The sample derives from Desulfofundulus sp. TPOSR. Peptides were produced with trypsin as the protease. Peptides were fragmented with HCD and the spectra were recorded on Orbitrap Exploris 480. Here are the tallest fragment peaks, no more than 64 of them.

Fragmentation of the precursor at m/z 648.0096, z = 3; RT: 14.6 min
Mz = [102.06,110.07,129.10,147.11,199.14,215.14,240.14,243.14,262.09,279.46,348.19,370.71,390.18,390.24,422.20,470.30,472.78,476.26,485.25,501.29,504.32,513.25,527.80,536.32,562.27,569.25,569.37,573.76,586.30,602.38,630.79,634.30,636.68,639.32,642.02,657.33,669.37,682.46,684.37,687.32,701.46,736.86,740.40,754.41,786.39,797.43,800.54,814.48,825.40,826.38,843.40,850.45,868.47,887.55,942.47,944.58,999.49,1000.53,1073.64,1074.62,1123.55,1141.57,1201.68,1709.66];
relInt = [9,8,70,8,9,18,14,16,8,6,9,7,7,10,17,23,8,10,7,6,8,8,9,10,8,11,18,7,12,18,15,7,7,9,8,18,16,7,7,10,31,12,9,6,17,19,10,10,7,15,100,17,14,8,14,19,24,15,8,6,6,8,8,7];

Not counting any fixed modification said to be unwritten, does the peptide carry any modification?
Yes. To be listed: oxidation on M8.

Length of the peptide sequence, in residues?
Its length is 18 residues.

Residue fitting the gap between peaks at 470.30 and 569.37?
It works out to 99.07, which fits valine (V) (residue mass 99.07).

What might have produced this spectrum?
LEKVVINM[Oxidation]GVGEATHNSK
Reliability: 0.99

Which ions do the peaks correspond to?
ion	m/z
imm(E)	102.06
imm(H)	110.07
y1-H2O	129.10
y1	147.11
int(VV)	199.14
a2	215.14
b2	243.14
int(NM[Oxidation])	262.09
y3	348.19
b7-NH3^2	390.24
y8^2	422.20
b4	470.30
y4	485.25
b5	569.37
y11^2	573.76
y5	586.30
y12^2	630.79
y6-H2O	639.32
y6	657.33
b6	682.46
y13^2	687.32
y14^2	736.86
y15^2	786.39
y8-H2O	825.40
y8-NH3	826.38
y8	843.40
y16^2	850.45
y9	942.47
y10	999.49
b9	1000.53